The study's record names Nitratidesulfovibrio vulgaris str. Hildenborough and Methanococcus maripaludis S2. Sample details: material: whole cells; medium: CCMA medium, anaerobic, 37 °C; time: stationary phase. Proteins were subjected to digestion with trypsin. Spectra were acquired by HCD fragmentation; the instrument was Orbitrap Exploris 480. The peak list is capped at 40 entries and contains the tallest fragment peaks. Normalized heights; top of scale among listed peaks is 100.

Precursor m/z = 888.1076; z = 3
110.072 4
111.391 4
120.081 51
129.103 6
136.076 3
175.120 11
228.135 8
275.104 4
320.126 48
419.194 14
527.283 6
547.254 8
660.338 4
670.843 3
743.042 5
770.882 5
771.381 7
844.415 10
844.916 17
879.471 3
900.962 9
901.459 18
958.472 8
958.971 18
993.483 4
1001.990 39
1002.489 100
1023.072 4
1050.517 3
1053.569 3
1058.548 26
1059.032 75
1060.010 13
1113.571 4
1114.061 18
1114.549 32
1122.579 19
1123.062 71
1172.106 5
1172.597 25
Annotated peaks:
y1 175.120
y8 1053.569
y8++ 527.283
y11++ 670.843
y13++ 770.882
y14++ 844.415
y15++ 900.962
y16++ 958.472
y17++ 1001.990
y20++ 1172.106
b3 320.126
b4 419.194
b5 547.254
b6 660.338
y17-NH3++ 993.483
immonium H 110.072
immonium F 120.081
y13++ M+1 771.381
y14++ M+1 844.916
y15++ M+1 901.459
y16++ M+1 958.971
Candidate: DGFVQISDIFAETADQEREHAKR
P(correct): 0.99
Modified residues: none
Formula: C114H176N34O40
Calculated mass: 2661.2783 Da
Precursor error: +8.5 ppm
Backbone bonds with an ion: 11 of 22
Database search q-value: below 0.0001
Taxon: Nitratidesulfovibrio vulgaris
Observed mass: 2661.301 Da